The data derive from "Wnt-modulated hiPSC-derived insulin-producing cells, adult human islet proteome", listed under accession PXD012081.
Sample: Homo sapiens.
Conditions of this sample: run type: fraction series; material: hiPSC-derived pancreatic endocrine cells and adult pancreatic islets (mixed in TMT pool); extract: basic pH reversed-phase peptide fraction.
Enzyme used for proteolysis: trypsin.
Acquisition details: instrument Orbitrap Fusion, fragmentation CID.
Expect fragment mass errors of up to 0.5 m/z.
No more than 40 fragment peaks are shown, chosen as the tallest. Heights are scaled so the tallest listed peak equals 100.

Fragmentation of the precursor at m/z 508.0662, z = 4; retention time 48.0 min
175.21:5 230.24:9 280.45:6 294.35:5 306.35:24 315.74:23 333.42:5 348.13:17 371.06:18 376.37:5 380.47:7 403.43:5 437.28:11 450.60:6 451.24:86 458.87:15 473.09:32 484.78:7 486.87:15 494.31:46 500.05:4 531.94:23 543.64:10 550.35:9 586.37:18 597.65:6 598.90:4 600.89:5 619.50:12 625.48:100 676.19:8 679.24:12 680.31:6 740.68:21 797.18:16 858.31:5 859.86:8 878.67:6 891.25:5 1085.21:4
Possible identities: {"[TMT6plex]-K[TMT6plex]K[TMT6plex]PPPDEIYVR": "99%"}
Modifications: a TMT 6/10/11-plex tag on the N-terminus, a TMT 6/10/11-plex tag on K1 and a TMT 6/10/11-plex tag on K2 | Chemical formula: C86[13C]12H160N19[15N]3O23 | Theoretical neutral mass: 2028.2340 Da | Precursor error: +0.8 ppm | Intensity explained: 52% | Cleavages seen: 7 of 10 | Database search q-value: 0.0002 | Taxon: Homo sapiens | Order taken from the database: P3-D6
Peak identities: {"451.24": "b(6)^3", "494.31": "b(7)^3", "473.09": "b(2)^2", "531.94": "b(8)^3", "740.68": "b(7)^2", "586.37": "b(9)^3", "797.18": "b(8)^2", "679.24": "y(5)", "619.50": "b(10)^3", "437.28": "y(3)", "543.64": "y(9)^2", "550.35": "y(4)", "676.19": "b(6)^2", "680.31": "y(5) iso1", "878.67": "b(9)^2", "294.35": "b(1)^2", "175.21": "y(1)"}